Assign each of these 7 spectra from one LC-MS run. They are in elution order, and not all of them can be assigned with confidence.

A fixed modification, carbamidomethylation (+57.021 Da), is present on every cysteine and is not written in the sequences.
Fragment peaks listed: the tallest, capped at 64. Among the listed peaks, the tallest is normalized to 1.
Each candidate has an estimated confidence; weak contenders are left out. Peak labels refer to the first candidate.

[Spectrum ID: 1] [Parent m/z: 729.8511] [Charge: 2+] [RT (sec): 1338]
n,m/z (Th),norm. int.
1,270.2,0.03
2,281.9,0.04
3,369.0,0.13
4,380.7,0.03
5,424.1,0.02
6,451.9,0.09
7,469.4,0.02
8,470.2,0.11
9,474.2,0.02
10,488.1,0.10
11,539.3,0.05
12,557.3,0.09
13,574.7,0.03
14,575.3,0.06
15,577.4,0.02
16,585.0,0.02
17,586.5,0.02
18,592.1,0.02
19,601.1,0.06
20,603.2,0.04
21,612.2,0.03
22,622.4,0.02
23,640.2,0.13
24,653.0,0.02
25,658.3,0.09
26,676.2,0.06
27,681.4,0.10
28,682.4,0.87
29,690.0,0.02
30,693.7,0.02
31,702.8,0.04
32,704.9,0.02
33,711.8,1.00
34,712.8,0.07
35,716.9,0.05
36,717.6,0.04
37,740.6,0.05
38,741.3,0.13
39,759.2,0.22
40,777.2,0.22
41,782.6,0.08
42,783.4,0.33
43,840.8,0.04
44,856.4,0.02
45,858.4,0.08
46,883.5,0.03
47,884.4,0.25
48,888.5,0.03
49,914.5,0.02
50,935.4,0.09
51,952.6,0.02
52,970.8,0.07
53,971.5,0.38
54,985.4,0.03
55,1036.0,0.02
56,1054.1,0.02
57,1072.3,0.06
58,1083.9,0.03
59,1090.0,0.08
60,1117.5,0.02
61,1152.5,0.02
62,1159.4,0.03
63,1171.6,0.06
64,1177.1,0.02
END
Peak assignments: 474.2 is y5, 603.2 is y6 +E, 759.2 is y8 +GV, 888.5 is y9 +E, 856.4 is b8, 985.4 is b9 +E, 741.3 is y8-18, 424.1 is b4-18, 682.4 is b6-18
Putative peptide: LQEAEEGVEAANAK (confidence 90%)
Modifications: none | Formula: C60H99N17O25 | Residues whose order the peaks leave open: L1-E5, G7-V8, A10-K14

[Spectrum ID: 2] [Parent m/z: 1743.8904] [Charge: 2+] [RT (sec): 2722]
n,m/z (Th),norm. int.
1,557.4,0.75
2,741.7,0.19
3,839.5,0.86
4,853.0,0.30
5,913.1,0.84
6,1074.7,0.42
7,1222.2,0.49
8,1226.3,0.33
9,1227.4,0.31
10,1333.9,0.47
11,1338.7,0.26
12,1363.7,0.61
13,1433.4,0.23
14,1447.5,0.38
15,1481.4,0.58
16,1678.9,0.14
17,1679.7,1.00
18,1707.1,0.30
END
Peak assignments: 1226.3 is y11, 1481.4 is y14 +PSA, 1679.7 is y16 +PT, 839.5 is b8, 1338.7 is b13, 1707.1 is b17, 1678.9 is a17, 1227.4 is y11 iso1
Putative peptide: TQPSSQPLQSGQVLPSATPTPSAPPTSQQELQAK (confidence 60%)

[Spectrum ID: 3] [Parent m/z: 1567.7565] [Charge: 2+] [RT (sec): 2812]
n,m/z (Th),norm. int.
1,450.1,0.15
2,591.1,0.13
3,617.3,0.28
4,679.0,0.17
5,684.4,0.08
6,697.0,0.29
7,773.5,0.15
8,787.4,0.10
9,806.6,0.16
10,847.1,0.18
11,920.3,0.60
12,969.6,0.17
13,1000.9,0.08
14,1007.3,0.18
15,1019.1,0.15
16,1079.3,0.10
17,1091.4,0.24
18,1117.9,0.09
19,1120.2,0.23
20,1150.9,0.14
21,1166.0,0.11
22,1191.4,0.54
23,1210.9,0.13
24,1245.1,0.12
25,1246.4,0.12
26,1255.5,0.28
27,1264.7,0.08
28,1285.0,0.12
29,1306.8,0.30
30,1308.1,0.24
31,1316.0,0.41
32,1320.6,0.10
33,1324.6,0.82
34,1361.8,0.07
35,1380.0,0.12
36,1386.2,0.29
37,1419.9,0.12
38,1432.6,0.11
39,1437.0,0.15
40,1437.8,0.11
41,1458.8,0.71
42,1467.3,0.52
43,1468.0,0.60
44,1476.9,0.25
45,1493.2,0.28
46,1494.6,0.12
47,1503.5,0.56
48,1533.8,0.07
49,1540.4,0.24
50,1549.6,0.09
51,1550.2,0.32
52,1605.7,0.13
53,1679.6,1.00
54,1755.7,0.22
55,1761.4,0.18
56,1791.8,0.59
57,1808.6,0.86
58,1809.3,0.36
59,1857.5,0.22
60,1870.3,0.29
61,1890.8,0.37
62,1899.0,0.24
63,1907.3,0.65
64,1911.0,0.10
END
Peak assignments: 617.3 is y6, 920.3 is y9 +STD, 1007.3 is y10 +S, 1264.7 is y12 +EQ, 1679.6 is y16, 1808.6 is y17 +E, 1324.6 is y25^2, 1468.0 is y28^2 +ASQ, 1755.7 is b17, 1246.4 is y12-18, 1361.8 is y13-18, 1458.8 is y28-18^2, 1494.6 is b15-18
Putative peptide: TVASQPISTQTLVEGENDEQSSTDQASAIK (confidence 90%)
Modifications: none | Formula: C128H212N36O55 | Residues whose order the peaks leave open: T1-V2, A3-Q5, P6-V13, G15-N17, E19-Q20, S22-D24, Q25-K30

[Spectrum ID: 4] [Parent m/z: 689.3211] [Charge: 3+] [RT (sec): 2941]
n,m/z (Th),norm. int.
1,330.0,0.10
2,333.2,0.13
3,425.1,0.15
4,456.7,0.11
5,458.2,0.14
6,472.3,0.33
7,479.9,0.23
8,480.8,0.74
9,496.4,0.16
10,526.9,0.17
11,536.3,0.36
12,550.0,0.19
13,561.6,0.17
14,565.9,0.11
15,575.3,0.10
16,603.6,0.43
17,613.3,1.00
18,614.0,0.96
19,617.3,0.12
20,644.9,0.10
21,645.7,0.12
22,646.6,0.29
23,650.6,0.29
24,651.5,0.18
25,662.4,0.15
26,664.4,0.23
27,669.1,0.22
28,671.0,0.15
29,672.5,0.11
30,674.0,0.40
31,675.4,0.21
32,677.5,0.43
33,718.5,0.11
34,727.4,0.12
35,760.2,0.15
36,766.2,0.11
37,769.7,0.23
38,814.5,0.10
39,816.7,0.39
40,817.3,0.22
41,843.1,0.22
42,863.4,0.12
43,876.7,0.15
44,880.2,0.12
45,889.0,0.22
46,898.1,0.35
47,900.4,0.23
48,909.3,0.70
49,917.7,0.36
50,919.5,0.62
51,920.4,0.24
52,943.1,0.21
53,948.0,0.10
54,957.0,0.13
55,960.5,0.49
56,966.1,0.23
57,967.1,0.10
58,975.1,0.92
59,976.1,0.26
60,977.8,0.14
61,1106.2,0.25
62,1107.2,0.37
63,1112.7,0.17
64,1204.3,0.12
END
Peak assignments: 333.2 is y3 +TNV, 664.4 is y6 +ETT, 863.4 is y8 +AK, 960.5 is y9 +P, 480.8 is y9^2, 645.7 is y12^2 +SIE, 898.1 is y16^2, 816.7 is b15^2, 917.7 is b17^2 +TT, 975.1 is b18^2 +N, 760.2 is b7-17, 966.1 is b18-18^2
Putative peptide: DGVMEMNSIEPAKETTTNV (confidence 99%)
Modifications: none | Formula: C84H140N22O34S2 | Residues whose order the peaks leave open: D1-V3, M4-N7, S8-E10, A12-K13, E14-T15

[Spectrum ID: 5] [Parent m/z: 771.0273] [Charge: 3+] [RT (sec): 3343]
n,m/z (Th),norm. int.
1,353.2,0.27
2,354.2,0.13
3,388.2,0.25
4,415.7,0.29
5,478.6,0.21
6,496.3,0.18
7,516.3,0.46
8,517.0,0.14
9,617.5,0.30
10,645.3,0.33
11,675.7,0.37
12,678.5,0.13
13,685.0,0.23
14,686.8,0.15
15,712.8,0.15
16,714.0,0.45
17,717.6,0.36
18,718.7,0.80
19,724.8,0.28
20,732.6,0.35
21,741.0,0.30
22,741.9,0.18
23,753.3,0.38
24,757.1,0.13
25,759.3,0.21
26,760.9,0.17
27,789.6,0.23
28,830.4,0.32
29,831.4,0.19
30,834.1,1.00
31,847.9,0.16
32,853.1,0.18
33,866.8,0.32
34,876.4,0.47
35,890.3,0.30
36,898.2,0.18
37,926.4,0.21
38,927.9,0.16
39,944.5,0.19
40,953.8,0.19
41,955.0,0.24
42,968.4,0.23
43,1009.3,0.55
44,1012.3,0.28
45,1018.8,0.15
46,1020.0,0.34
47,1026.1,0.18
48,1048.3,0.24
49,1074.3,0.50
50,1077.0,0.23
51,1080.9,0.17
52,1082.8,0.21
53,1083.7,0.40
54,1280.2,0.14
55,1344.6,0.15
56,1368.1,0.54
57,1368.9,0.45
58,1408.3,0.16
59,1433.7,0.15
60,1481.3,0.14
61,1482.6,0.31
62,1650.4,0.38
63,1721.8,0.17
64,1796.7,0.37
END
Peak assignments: 388.2 is y3 +LQK, 645.3 is y5 +EQ, 830.4 is y7 +NA, 718.7 is y12^2, 847.9 is y15^2 +DGS, 955.0 is y17^2 +LT, 1077.0 is y19^2 +ED, 617.5 is b6, 876.4 is b9 +DGS, 685.0 is b13^2, 834.1 is b16^2 +LNA, 1018.8 is b19^2 +EQL, 953.8 is b18-18^2, 1074.3 is b20-18^2, 516.3 is y4 or b5, 732.6 is b14-18^2 or b7, 789.6 is b15-18^2 or b8, 831.4 is y7 iso1
Putative peptide: SAEDLTDGSYDDVLNAEQLQK (confidence 99%)
Modifications: none | Formula: C96H151N25O41 | Residues whose order the peaks leave open: S1-A2, E3-D4, L5-T6, D7-S9, Y10-V13, N15-A16, E17-Q18, Q20-K21

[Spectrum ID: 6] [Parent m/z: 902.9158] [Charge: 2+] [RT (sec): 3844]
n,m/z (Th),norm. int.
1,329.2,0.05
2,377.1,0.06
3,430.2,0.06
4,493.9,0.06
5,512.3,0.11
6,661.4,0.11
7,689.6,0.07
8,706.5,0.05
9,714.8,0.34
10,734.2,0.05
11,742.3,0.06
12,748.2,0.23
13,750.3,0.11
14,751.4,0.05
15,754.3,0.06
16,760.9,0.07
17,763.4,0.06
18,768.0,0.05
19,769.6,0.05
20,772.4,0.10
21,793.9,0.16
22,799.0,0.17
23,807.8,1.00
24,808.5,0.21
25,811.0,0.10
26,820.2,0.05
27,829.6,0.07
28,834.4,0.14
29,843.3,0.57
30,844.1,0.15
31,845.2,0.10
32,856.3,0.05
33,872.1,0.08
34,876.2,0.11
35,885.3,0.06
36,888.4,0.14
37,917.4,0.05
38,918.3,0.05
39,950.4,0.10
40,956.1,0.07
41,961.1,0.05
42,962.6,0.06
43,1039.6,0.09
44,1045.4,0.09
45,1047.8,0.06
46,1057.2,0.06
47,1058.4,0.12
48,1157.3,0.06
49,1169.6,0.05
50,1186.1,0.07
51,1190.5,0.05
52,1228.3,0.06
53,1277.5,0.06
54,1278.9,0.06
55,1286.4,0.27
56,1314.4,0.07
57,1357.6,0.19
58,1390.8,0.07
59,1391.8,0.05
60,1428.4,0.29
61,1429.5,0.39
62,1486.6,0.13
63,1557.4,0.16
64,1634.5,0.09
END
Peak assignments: 377.1 is y3 +WAT, 888.4 is y8, 917.4 is b8, 1045.4 is b9 +K, 1286.4 is b11 +QL, 1357.6 is b12 +A, 1428.4 is b13 +A, 714.8 is b13^2, 807.8 is b14^2 +W, 843.3 is b15^2 +A, 430.2 is y4-18, 742.3 is y7-18, 793.9 is y14-18^2
Putative peptide: AEEEDDDIKQLAAWAT (confidence 99%)
Modifications: none | Formula: C77H117N19O31 | Residues whose order the peaks leave open: A1-I8, Q10-L11

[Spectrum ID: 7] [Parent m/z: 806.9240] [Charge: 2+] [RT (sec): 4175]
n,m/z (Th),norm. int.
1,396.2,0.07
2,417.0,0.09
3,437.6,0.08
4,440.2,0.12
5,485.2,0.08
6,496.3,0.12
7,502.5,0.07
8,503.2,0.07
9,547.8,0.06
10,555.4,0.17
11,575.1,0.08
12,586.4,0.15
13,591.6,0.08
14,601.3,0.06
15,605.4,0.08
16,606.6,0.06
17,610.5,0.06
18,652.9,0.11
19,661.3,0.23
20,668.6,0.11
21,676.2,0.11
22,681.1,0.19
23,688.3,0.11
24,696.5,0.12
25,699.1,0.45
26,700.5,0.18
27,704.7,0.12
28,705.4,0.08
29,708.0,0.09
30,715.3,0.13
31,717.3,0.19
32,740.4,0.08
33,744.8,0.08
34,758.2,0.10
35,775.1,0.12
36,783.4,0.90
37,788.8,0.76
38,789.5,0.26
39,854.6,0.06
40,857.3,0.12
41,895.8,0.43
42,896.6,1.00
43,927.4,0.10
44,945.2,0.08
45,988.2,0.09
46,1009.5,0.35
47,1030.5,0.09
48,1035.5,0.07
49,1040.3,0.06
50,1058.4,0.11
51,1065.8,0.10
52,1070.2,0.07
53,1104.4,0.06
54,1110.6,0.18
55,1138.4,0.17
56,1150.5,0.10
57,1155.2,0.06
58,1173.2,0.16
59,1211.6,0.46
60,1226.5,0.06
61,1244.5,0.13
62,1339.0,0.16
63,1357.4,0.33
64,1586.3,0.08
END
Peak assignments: 440.2 is y4, 555.4 is y5 +D, 1357.4 is y11, 945.2 is b8, 1058.4 is b9 +L, 705.4 is b12^2 +DVH, 927.4 is b8-18, 1040.3 is b9-18
Putative peptide: ALAEYFHILDVHGK (confidence 95%)
Modifications: none | Formula: C76H113N19O20 | Residues whose order the peaks leave open: A1-A3, E4-I8, V11-H12, G13-K14

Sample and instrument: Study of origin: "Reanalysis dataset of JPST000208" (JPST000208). Origin (species): Homo sapiens. Experimental condition: material: cultured cells; health: colorectal cancer; mixed cell lines: SW480 (non-metastatic) and SW620 (metastatic). Proteins were cut into peptides with trypsin. The instrument used was LTQ Orbitrap Velos. Fragment tolerance: 0.5 m/z.